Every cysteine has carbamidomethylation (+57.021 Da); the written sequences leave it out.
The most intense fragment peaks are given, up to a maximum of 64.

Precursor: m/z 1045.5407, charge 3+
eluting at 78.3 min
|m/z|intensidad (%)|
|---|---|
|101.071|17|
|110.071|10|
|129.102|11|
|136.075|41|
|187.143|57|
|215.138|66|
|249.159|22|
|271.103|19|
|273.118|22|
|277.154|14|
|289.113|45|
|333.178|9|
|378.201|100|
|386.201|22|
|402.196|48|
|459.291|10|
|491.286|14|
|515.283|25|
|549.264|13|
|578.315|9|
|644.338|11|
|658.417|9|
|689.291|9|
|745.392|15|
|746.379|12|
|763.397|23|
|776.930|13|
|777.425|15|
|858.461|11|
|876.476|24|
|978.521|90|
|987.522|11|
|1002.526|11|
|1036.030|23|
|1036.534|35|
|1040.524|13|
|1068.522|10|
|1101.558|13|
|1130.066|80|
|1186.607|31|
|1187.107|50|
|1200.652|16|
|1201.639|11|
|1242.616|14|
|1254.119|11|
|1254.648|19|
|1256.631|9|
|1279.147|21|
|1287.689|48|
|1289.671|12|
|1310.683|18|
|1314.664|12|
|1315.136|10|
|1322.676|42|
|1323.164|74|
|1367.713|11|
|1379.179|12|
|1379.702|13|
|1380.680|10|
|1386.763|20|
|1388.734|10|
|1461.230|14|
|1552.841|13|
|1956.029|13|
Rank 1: TIYISGQIGMDPSSGQLVSGGVAEEAKQALK (highly likely, 90%)
PTMs: none
Intensity explained: 65%
Cleavages seen: 14 of 30
Organism: Homo sapiens
Observed mass: 3133.600 Da
Residues whose order the peaks leave open: T1-I2, G6-Q7, P12-L17, G20-E25, A26-K27, Q28-K31
Fragment ions: y4 at 459.291 | y6 at 658.417 | y12 at 1200.652 | y13 at 1287.689 | y13(2+) at 644.338 | y14 at 1386.763 | y20 at 1956.029 | y20(2+) at 978.521 | y21(2+) at 1036.030 | y22(2+) at 1101.558 | y23(2+) at 1130.066 | y24(2+) at 1186.607 | y26(2+) at 1279.147 | y27(2+) at 1322.676 | b2 at 215.138 | b3 at 378.201 | b4 at 491.286 | b5 at 578.315 | b7 at 763.397 | b8 at 876.476 | y1-H2O at 129.102 | b7-H2O at 745.392 | b7-NH3 at 746.379 | b8-H2O at 858.461 | a2 at 187.143 | internal IY-CO at 249.159 | internal SGQ at 273.118 | internal IY at 277.154 | internal ISGQ at 386.201 | imm(Q) at 101.071 | imm(Y) at 136.075 | y21(2+) isotope at 1036.534 | y24(2+) isotope at 1187.107

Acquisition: Sample organism: Homo sapiens. Conditions of this sample: extract: whole proteome; method: triplex SILAC (light/medium/heavy), basic reversed-phase fractionation, Q Exactive; silac mix: light lenalidomide 1 uM, medium lenalidomide 10 uM, heavy DMSO; fraction: 14. The proteins underwent trypsin digestion. The method of fragmentation was HCD.